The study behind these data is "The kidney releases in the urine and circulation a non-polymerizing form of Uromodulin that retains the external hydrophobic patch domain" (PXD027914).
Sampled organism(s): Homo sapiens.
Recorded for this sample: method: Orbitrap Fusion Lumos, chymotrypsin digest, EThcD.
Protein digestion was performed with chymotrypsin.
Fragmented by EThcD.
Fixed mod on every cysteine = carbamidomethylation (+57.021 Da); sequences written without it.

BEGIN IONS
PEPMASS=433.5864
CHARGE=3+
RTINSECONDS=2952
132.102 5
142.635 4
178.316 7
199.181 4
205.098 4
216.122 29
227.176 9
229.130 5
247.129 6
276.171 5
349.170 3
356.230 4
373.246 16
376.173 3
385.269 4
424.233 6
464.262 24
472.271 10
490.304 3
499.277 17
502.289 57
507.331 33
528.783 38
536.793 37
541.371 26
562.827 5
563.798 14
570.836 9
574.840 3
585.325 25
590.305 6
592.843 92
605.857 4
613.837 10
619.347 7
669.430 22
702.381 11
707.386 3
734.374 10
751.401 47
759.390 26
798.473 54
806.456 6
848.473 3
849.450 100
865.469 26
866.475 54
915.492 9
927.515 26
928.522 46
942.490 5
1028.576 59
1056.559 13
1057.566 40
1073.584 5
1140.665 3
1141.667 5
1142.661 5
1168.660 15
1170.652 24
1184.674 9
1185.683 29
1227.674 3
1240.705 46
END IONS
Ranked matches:
1. ILEEEQRIRL (almost certain)
Modifications: none | Matched intensity: 54% | Cleavages seen: 9 of 9 | From protein: Formimidoyltransferase-cyclodeaminase (FTCD, O95954) | Position in protein: 293-302 | Organism: Homo sapiens | Measured neutral mass: 1297.737 Da | Order not shown by the fragments: none
Assigned peaks: 592.84 (c9(2+)); 1028.58 (c8); 502.29 (c4); 798.47 (z6); 928.52 (z7+H); 1057.57 (z8+H); 528.78 (z8(2+)); 536.79 (y8(2+)); 927.52 (z7); 541.37 (z4); 759.39 (c6); 585.33 (z9(2+)); 464.26 (z7(2+)); 1170.65 (z9+H); 669.43 (z5); 373.25 (c3); 1056.56 (z8); 472.27 (y7(2+)); 227.18 (b2); 1184.67 (c9); 915.49 (c7); 132.10 (y1); 199.18 (a2); 385.27 (z3)